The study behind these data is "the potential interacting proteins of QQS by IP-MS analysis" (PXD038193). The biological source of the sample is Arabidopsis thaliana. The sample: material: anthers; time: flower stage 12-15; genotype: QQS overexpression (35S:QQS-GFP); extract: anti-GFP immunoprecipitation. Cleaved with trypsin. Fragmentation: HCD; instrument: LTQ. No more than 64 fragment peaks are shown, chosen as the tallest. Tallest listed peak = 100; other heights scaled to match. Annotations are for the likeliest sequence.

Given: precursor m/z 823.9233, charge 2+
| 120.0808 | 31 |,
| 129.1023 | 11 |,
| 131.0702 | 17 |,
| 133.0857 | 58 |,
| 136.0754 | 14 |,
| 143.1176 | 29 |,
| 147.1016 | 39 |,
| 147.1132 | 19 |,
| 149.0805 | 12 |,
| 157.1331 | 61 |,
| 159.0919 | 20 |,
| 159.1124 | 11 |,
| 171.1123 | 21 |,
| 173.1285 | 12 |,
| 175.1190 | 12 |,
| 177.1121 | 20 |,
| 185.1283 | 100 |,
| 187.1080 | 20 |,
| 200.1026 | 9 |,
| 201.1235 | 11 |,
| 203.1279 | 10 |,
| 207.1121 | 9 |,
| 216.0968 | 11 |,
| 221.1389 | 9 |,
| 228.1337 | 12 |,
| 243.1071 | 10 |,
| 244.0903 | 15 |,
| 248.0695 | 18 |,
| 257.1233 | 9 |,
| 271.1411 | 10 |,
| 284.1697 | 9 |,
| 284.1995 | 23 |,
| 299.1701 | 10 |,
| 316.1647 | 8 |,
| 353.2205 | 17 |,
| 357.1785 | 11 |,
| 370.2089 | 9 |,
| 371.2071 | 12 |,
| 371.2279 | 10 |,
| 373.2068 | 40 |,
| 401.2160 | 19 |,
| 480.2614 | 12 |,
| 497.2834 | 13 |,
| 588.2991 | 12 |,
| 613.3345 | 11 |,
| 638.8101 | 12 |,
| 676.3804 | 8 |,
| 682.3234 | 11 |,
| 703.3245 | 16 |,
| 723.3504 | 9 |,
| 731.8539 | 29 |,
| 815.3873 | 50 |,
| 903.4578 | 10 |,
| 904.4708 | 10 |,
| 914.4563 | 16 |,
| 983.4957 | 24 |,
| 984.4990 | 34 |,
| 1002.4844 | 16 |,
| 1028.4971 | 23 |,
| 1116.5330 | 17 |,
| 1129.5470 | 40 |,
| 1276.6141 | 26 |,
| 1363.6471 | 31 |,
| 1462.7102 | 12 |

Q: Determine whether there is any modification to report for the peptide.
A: No, none to report.

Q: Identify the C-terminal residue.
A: K, that is, lysine.

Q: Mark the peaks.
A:
120.0808: Imm-F
129.1023: y1-H2O
147.1132: y1
157.1331: a2
159.1124: internal VS-CO
173.1285: internal LS-CO
185.1283: b2
187.1080: internal VS
201.1235: internal LS
216.0968: internal TN
284.1697: y2
284.1995: b3
353.2205: b4-H2O
371.2071: y3
371.2279: b4
613.3345: y5
638.8101: y11++
682.3234: y12++
723.3504: y13-NH3++
731.8539: y13++
815.3873: y7
914.4563: y8
1028.4971: y9
1129.5470: y10
1276.6141: y11
1462.7102: y13

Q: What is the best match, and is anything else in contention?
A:
  AIVSFTNVSDELSHK (prob. 0.99)
Likely also present: AVSC[+57.0215]LNWLDSQPEK/2 at m/z 823.89, with b2 171.1123, y3 373.2068, y5 588.2991, y6 703.3245, y8 1002.4844, y9 1116.5330